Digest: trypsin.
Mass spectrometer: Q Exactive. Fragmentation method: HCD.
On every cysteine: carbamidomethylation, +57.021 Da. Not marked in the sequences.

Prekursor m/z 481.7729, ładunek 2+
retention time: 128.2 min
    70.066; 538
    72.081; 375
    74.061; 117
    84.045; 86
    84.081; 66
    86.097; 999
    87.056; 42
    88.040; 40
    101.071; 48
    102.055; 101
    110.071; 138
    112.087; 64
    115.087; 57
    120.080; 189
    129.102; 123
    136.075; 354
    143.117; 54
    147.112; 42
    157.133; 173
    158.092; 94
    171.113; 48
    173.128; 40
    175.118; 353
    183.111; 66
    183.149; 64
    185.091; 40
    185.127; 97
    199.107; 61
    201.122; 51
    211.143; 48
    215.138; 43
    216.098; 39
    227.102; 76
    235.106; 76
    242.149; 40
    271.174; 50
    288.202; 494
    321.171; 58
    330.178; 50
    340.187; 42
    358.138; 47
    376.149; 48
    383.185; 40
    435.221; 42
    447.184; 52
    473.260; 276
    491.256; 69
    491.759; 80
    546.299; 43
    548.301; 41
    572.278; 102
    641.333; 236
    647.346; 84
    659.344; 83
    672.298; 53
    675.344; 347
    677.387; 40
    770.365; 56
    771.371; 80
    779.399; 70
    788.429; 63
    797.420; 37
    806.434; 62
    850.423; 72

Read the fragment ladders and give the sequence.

The precursor appears at m/z 481.7729 with charge 2+; its neutral mass is 961.531 Da.

y ions: C-terminus first, starting mass water plus a proton (19.018):
y1 175.118: +156.100 = R
y2 288.202: +113.084 = L/I
y ion 677.387: +389.185 = a gap, left open
y ion 806.434: +129.047 = E
Intact peptide (MH+) less the final y ion: 156.10 = R

b series (read from the N-terminus; start 1.007, a proton):
b ion 546.299: +545.292 = a gap, left open
b ion 675.344: +129.045 = E
b ion 788.429: +113.085 = L/I
Spacing between the final b ion and MH+ minus water: 156.10 = R

Given the precursor mass, the b ion at 546.299 and the y ion at 677.387 break bonds that are 260.14 apart: a gap (could be F + L/I, in either order)

These singly charged ions give only part of the sequence: RE{260.14}ELR. L = Leu or Ile.

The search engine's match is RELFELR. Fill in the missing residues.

- LF: calculated 260.152, observed 260.14
The peptide's calculated mass is 961.535 Da.

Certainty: high, 98%
Ion assignments: 84.045 = Imm-E-H2O; 86.097 = Imm-L/I; 102.055 = Imm-E; 112.087 = Imm-R-NH3; 120.080 = Imm-F; 158.092 = y1-NH3; 175.118 = y1; 271.174 = y2-NH3; 288.202 = y2; 473.260 = precursor-NH3^2; 546.299 = b4; 647.346 = a5; 675.344 = b5; 677.387 = y5; 788.429 = b6; 806.434 = y6